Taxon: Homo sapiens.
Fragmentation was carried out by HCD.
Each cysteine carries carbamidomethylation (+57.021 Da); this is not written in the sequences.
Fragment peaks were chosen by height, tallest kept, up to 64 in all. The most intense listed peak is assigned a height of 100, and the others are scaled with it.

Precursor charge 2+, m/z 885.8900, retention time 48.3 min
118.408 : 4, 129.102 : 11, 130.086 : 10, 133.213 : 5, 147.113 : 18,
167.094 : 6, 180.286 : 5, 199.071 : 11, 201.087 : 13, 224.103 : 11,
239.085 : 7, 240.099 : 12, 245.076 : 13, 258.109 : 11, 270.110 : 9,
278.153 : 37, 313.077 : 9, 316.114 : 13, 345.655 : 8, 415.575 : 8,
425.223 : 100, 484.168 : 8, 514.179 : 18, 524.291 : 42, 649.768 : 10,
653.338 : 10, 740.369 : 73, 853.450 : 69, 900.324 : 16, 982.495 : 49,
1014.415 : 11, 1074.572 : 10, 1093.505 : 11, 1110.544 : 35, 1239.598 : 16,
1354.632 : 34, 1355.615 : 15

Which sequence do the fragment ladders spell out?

In neutral form, the 2+ precursor at m/z 885.8900 has a mass of 1769.765 Da.

Reading the y ions from the C-terminus, with water plus a proton (19.018) as the start:
y1 147.113: +128.095 = K
y2 278.153: +131.040 = M
y3 425.223: +147.070 = F
y4 524.291: +99.068 = V
y5 653.338: +129.047 = E
y6 740.369: +87.031 = S
y7 853.450: +113.081 = L/I
y8 982.495: +129.045 = E
y9 1110.544: +128.049 = Q
y10 1239.598: +129.054 = E
y11 1354.632: +115.034 = D
End of the y ladder to MH+: 416.14 = residues left unassigned

Sequence with mass gaps: (416.14 Da)DEQELSEVFMK. Any L could be I.

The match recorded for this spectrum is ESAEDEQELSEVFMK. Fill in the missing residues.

The gap of 416.14 is ESAE, calculated 416.154.
Peptide mass: 1769.767 Da (calculated).

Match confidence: firm
Fragment ions:
| m/z | ion |
|---|---|
| 129.102 | y1-H2O |
| 130.086 | y1-NH3 |
| 147.113 | y1 |
| 199.071 | b2-H2O |
| 201.087 | int. AE |
| 240.099 | int. EQ-H2O |
| 245.076 | int. ED |
| 258.109 | int. EQ |
| 270.110 | b3-H2O |
| 278.153 | y2 |
| 316.114 | int. AED |
| 425.223 | y3 |
| 514.179 | b5-H2O |
| 524.291 | y4 |
| 653.338 | y5 |
| 740.369 | y6 |
| 853.450 | y7 |
| 900.324 | b8-H2O |
| 982.495 | y8 |
| 1110.544 | y9 |
| 1239.598 | y10 |
| 1354.632 | y11 |